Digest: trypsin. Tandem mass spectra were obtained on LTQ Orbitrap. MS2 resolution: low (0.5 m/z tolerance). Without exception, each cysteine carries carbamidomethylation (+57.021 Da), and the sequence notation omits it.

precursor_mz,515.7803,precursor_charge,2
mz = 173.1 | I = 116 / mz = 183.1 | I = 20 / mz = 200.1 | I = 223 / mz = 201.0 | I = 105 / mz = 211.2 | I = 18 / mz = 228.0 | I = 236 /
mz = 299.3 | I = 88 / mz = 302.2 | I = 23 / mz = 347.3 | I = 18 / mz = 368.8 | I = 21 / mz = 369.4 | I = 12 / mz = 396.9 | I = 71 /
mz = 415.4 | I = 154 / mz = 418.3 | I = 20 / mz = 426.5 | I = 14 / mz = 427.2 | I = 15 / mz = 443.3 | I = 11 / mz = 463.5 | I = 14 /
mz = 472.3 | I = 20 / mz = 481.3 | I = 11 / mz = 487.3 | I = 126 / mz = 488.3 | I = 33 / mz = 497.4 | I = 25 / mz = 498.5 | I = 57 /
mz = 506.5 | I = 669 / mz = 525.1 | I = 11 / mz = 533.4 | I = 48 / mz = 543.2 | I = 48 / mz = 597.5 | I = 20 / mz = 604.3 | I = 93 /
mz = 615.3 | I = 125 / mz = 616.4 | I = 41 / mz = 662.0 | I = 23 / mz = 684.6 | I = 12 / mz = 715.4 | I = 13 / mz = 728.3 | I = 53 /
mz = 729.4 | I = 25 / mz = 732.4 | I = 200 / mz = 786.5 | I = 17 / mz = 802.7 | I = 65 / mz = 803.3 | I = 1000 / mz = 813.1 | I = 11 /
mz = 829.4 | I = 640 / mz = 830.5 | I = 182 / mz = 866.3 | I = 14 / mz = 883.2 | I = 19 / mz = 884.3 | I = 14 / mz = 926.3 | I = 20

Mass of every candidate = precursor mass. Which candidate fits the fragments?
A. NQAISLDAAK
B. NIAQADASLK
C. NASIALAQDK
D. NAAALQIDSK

Best fit: B

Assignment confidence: 99%
Peak assignments: 200.1 [a2], 228.0 [b2], 299.3 [b3], 418.3 [y4], 498.5 [b5], 506.5 [prec-H2O²⁺], 533.4 [y5], 604.3 [y6], 732.4 [y7], 803.3 [y8]